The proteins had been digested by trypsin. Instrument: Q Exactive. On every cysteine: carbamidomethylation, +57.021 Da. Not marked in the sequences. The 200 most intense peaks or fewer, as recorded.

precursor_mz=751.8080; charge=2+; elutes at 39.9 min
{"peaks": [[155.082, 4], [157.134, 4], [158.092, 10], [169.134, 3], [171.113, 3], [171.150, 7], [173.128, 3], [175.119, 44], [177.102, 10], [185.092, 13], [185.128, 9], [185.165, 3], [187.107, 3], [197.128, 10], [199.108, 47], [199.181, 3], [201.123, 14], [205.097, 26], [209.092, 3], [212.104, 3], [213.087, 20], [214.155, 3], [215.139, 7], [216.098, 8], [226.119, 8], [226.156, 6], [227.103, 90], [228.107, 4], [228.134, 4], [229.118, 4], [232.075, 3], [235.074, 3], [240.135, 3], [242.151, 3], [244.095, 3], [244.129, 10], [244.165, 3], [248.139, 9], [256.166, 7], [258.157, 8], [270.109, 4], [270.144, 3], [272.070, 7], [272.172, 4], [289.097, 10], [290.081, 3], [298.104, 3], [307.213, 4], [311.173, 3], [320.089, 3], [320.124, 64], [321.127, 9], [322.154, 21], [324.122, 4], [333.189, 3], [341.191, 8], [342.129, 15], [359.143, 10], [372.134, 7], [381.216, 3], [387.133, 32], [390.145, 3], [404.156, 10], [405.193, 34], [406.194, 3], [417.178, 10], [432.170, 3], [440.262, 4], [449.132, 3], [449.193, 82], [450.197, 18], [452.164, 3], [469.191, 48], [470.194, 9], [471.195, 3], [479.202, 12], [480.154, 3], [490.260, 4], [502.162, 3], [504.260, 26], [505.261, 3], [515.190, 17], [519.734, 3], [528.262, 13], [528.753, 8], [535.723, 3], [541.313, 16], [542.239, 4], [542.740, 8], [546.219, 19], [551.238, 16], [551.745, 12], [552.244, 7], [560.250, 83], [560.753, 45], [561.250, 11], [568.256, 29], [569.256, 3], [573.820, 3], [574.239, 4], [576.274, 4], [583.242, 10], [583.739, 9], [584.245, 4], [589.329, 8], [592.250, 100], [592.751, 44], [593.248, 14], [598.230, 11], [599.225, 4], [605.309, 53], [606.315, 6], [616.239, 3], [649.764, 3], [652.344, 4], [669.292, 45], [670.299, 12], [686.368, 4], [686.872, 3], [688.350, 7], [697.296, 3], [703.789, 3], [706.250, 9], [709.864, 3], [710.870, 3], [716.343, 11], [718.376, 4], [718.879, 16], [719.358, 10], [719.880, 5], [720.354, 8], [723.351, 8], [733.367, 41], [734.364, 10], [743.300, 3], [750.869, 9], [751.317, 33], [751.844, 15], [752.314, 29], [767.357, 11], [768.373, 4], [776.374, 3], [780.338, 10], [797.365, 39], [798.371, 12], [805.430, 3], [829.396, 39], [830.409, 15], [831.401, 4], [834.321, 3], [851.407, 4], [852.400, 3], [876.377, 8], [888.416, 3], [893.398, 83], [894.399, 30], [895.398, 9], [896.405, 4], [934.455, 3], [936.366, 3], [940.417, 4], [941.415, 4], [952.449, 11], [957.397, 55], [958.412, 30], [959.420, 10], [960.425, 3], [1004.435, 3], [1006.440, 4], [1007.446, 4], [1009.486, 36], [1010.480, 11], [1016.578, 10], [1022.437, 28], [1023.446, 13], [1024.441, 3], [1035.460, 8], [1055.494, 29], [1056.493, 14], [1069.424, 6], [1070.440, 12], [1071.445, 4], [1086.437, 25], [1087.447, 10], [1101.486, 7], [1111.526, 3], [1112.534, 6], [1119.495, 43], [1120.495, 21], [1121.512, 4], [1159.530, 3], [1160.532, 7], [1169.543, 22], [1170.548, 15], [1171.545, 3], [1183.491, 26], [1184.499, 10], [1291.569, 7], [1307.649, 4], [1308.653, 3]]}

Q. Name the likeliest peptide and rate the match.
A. FGDPECQTVM[Oxidation]M[Oxidation]R [99%]

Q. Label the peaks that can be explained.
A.
y1-NH3: 158.092
y1: 175.119
a2: 177.102
b2: 205.097
y2-CH4SO: 258.157
internal GDP: 270.109
b3: 320.124
b3 M+1: 321.127
y2: 322.154
internal DPE: 342.129
internal CQT-H2O: 372.134
internal PEC: 387.133
internal CQT: 390.145
y3-CH4SO: 405.193
y3-CH4SO M+1: 406.194
b4: 417.178
y3-NH3: 452.164
y3: 469.191
y3 M+1: 470.194
y3 M+2: 471.195
y7(2+): 479.202
internal DPEC: 502.162
y4-CH4SO: 504.260
y4-CH4SO M+1: 505.261
internal PECQ: 515.190
b5: 546.219
y4-NH3: 551.238
y4-NH3 M+1: 552.244
y9-CH4SO(2+): 560.250
y9-CH4SO(2+) M+1: 560.753
y9-CH4SO(2+) M+2: 561.250
y4: 568.256
y4 M+1: 569.256
y9-H2O(2+): 583.242
y9-H2O(2+) M+1: 583.739
y9-H2O(2+) M+2: 584.245
y9(2+): 592.250
y9(2+) M+1: 592.751
y9(2+) M+2: 593.248
y5-CH4SO: 605.309
y5-CH4SO M+1: 606.315
internal PECQT: 616.239
y10(2+): 649.764
b6: 706.250
y6-CH4SO: 733.367
parent-NH3(2+): 743.300
y6-NH3: 780.338
y6: 797.365
y6 M+1: 798.371
y7-CH4SO: 893.398
y7-CH4SO M+1: 894.399
y7-CH4SO M+2: 895.398
y7-CH4SO M+3: 896.405
y7: 957.397
y8-CH4SO: 1022.437
y8-CH4SO M+1: 1023.446
y8-CH4SO M+2: 1024.441
y8: 1086.437
y8 M+1: 1087.447
y9-CH4SO: 1119.495
y9-CH4SO M+1: 1120.495
y9: 1183.491
y9 M+1: 1184.499

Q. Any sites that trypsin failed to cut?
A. No, none.

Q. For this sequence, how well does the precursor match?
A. The calculated m/z comes out at 751.8073, for an error of +1.0 ppm.

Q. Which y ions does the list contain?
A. y1, y2, y3, y4, y6, y7, y8, y9 and y10.

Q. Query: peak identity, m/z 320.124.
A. The peak at m/z 320.124 is the ion b3, which here means the first 3 residues (FGD), charge 1+.